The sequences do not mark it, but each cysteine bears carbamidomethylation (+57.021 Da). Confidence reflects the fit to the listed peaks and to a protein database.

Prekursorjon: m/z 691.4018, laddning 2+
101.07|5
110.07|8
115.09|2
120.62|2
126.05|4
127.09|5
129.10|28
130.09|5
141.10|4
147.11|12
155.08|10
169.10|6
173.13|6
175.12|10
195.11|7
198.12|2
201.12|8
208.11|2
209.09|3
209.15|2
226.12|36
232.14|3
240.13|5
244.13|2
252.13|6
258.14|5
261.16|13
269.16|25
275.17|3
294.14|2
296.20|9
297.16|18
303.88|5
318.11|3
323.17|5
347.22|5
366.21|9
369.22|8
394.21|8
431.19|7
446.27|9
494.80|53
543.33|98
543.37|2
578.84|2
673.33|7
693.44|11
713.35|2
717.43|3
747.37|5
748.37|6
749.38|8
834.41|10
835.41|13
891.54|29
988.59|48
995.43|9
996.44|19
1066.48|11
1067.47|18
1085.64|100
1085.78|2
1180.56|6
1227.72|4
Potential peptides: {"GPAAPPPTPVKPPR": 0.99}
Molecular formula: C64H104N18O16
Calculated monoisotopic mass: 1380.7878 Da
Explained intensity: 65%
Bonds covered: 8 of 13
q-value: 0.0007
Observed mass: 1380.789 Da
Labelled peaks:
y1 +R: 175.12
y3 +PP: 369.22
y6 +PVK: 693.44
y8 +PT: 891.54
y8^2: 446.27
y9 +P: 988.59
y9^2: 494.80
y10 +P: 1085.64
y10^2: 543.33
y11^2 +A: 578.84
y12 +A: 1227.72
b2 +GP: 155.08
b3 +A: 226.12
b4 +A: 297.16
b5 +P: 394.21
b3-H2O: 208.11
a2: 127.09
a3: 198.12
a4: 269.16
a5: 366.21
internal-PA-CO: 141.10
internal-PA: 169.10
internal-PP: 195.11
internal-PAA: 240.13

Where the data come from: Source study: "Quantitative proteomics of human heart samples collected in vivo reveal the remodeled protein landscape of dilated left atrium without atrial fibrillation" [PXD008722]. Sample organism: Homo sapiens. Recorded for this sample: material: right atrium biopsy; clinical group: mitral valve regurgitation; fraction: 9. Proteins were cut into peptides with trypsin. Spectra from Q Exactive, fragmentation method HCD.